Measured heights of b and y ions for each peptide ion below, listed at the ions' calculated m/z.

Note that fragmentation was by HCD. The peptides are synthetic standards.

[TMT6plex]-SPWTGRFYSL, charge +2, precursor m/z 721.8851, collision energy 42
<peaks>
132.102 -> 90 <y1>,
219.134 -> 200 <y2>,
317.202 -> 1000 <b1>,
382.197 -> 30 <y3>,
414.255 -> 20 <b2>,
457.756 -> 260 <b6^2+>,
531.290 -> 40 <b7^2+>,
600.334 -> 410 <b3>,
612.822 -> 40 <b8^2+>,
656.338 -> 80 <b9^2+>,
685.367 -> 80 <y5>,
701.382 -> 230 <b4>,
742.388 -> 140 <y6>,
758.403 -> 130 <b5>,
843.436 -> 180 <y7>,
1029.515 -> 110 <y8>,
1126.568 -> 460 <y9>
</peaks>

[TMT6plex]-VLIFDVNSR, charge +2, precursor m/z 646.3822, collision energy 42
<peaks>
175.119 -> 340 <y1>,
262.151 -> 100 <y2>,
329.239 -> 630 <b1>,
376.194 -> 140 <y3>,
442.323 -> 540 <b2>,
475.262 -> 1000 <y4>,
555.407 -> 380 <b3>,
590.289 -> 70 <y5>,
702.475 -> 80 <b4>,
737.358 -> 110 <y6>,
817.502 -> 480 <b5>,
850.442 -> 110 <y7>,
916.570 -> 40 <b6>,
963.526 -> 200 <y8>,
1030.613 -> 20 <b7>
</peaks>

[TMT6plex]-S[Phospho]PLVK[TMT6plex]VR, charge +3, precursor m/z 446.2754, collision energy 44
<peaks>
175.119 -> 1000 <y1>,
274.187 -> 120 <y2>,
316.226 -> 90 <y3^2+>,
365.760 -> 130 <y4^2+>,
397.169 -> 280 <b1>,
422.303 -> 140 <y5^2+>,
470.829 -> 620 <y6^2+>,
607.305 -> 70 <b3>,
631.445 -> 60 <y3>,
730.514 -> 80 <y4>,
843.598 -> 50 <y5>,
940.651 -> 20 <y6>
</peaks>

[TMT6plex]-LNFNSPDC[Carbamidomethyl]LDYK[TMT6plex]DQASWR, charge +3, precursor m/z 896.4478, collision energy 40
<peaks>
175.119 -> 660 <y1>,
343.254 -> 610 <b1>,
361.198 -> 100 <y2>,
448.230 -> 140 <y3>,
457.297 -> 660 <b2>,
519.267 -> 140 <y4>,
560.309 -> 20 <y7^2+>,
604.366 -> 320 <b3>,
641.841 -> 340 <y8^2+>,
647.326 -> 1000 <y5>,
699.354 -> 30 <y9^2+>,
718.409 -> 440 <b4>,
762.353 -> 150 <y6>,
805.441 -> 270 <b5>,
835.912 -> 100 <y11^2+>,
941.951 -> 60 <y13^2+>,
963.495 -> 30 <b12^2+>,
1017.520 -> 180 <b7>,
1021.009 -> 60 <b13^2+>,
1119.611 -> 40 <y7>,
1177.551 -> 50 <b8>,
1282.674 -> 120 <y8>,
1290.635 -> 20 <b9>,
1397.701 -> 50 <y9>,
1405.662 -> 70 <b10>
</peaks>

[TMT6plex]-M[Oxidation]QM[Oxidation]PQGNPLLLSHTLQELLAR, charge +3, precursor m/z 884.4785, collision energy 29
<peaks>
175.119 -> 121 <y1>,
246.156 -> 91 <y2>,
359.240 -> 61 <y3>,
377.206 -> 30 <b1>,
472.324 -> 151 <y4>,
505.264 -> 91 <b2>,
540.812 -> 242 <y9^2+>,
584.328 -> 212 <y10^2+>,
601.367 -> 91 <y5>,
640.870 -> 121 <y11^2+>,
652.300 -> 606 <b3>,
697.412 -> 121 <y12^2+>,
729.425 -> 212 <y6>,
802.480 -> 333 <y14^2+>,
842.509 -> 849 <y7>,
877.411 -> 91 <b5>,
888.012 -> 61 <y16^2+>,
905.463 -> 61 <b14^2+>,
934.432 -> 61 <b6>,
943.557 -> 727 <y8>,
962.005 -> 30 <b15^2+>,
1000.568 -> 121 <y18^2+>,
1026.034 -> 30 <b16^2+>,
1048.475 -> 636 <b7>,
1080.616 -> 606 <y9>,
1090.556 -> 61 <b17^2+>,
1167.648 -> 1000 <y10>,
1258.612 -> 91 <b9>,
1280.732 -> 758 <y11>,
1371.696 -> 61 <b10>,
1393.816 -> 424 <y12>,
1484.780 -> 61 <b11>,
1506.900 -> 61 <y13>,
1571.812 -> 30 <b12>,
1603.953 -> 182 <y14>
</peaks>

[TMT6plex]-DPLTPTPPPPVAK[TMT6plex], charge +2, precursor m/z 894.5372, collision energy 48
<peaks>
345.197 -> 1000 <b1>,
376.276 -> 210 <y1>,
442.250 -> 260 <b2>,
447.313 -> 280 <y2>,
546.381 -> 70 <y3>,
555.334 -> 230 <b3>,
643.434 -> 290 <y4>,
656.382 -> 110 <b4>,
740.487 -> 370 <y5>,
837.540 -> 140 <y6>,
854.482 -> 20 <b6>,
934.592 -> 30 <y7>
</peaks>

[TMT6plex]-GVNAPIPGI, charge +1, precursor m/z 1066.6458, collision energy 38
<peaks>
189.123 -> 10 <y2>,
286.176 -> 340 <y3>,
287.192 -> 230 <b1>,
386.260 -> 260 <b2>,
500.303 -> 940 <b3>,
571.340 -> 1000 <b4>,
668.393 -> 350 <b5>,
781.477 -> 210 <b6>,
935.551 -> 10 <b8>
</peaks>

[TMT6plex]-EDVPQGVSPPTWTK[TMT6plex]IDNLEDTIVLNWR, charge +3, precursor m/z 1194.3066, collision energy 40
<peaks>
175.119 -> 70 <y1>,
359.213 -> 80 <b1>,
361.198 -> 30 <y2>,
474.240 -> 1000 <b2>,
475.241 -> 160 <y3>,
573.308 -> 340 <b3>,
588.325 -> 50 <y4>,
670.361 -> 30 <b4>,
687.394 -> 50 <y5>,
798.419 -> 70 <b5>,
800.478 -> 20 <y6>,
855.441 -> 130 <b6>,
901.525 -> 220 <y7>,
954.509 -> 90 <b7>,
979.549 -> 20 <y14^2+>,
991.043 -> 10 <b14^2+>,
1016.552 -> 50 <y8>,
1030.073 -> 20 <y15^2+>,
1041.541 -> 90 <b8>,
1105.099 -> 10 <b16^2+>,
1123.113 -> 20 <y16^2+>,
1145.595 -> 30 <y9>,
1222.163 -> 20 <y18^2+>,
1258.679 -> 20 <y10>,
1270.689 -> 50 <y19^2+>,
1314.205 -> 20 <y20^2+>,
1372.722 -> 110 <y11>,
1487.749 -> 40 <y12>,
1504.806 -> 10 <y24^2+>,
1600.833 -> 20 <y13>
</peaks>

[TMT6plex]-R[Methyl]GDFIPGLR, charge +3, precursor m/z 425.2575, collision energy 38
<peaks>
175.119 -> 290 <y1>,
200.647 -> 30 <b1^2+>,
221.642 -> 80 <y4^2+>,
229.158 -> 20 <b2^2+>,
286.671 -> 1000 <b3^2+>,
288.203 -> 10 <y2>,
345.224 -> 100 <y3>,
360.206 -> 140 <b4^2+>,
400.287 -> 10 <b1>,
416.748 -> 100 <b5^2+>,
442.277 -> 490 <y4>,
465.274 -> 20 <b6^2+>,
493.785 -> 90 <b7^2+>,
572.335 -> 110 <b3>,
702.430 -> 70 <y6>,
719.404 -> 60 <b4>,
832.488 -> 40 <b5>,
874.478 -> 20 <y8>,
986.562 -> 20 <b7>
</peaks>

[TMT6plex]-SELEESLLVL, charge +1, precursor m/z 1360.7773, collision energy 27
<peaks>
317.202 -> 20 <b1>,
446.245 -> 60 <b2>,
559.329 -> 60 <b3>,
688.371 -> 140 <b4>,
817.414 -> 250 <b5>,
904.446 -> 280 <b6>,
1017.530 -> 540 <b7>,
1130.614 -> 1000 <b8>,
1229.683 -> 990 <b9>
</peaks>